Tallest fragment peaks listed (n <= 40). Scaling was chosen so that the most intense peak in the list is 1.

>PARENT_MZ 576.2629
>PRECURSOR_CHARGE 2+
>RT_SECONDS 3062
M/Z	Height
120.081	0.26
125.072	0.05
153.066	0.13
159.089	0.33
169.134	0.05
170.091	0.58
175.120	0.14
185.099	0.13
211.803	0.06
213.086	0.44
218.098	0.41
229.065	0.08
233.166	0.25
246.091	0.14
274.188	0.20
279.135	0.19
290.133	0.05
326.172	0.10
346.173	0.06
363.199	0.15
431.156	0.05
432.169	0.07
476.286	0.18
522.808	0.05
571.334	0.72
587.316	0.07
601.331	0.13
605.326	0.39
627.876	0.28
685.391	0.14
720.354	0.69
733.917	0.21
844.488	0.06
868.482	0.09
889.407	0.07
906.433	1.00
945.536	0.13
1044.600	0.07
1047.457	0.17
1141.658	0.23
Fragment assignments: y1 175.120, a2 218.098, b2-17 229.065, b2 246.091, y3-17 346.173, y3 363.199, WDE internal 431.156, b3 432.169, y4 476.286, y5-18 587.316, y5 605.326, y6 720.354, y7-17 889.407, y7 906.433
Suggested sequence: NMWDEISTR (prob. 0.99)
Mods: none
Chemical formula: C48H74N14O17S
Precursor error: +3.1 ppm
Explained intensity: 41%
Bonds covered: 6 of 8
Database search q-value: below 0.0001
Protein: Putrescine-binding periplasmic protein (BruAb1_1599, Q57BR1)
Position in protein: 110-118
Protein's organism: Brucella abortus

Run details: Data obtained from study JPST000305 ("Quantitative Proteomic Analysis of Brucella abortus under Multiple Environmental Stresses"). The sample under study is from Brucella abortus. Conditions of this sample: strain: 104-M; material: cells. Protease used: trypsin. Measurements were performed with Q Exactive as the instrument.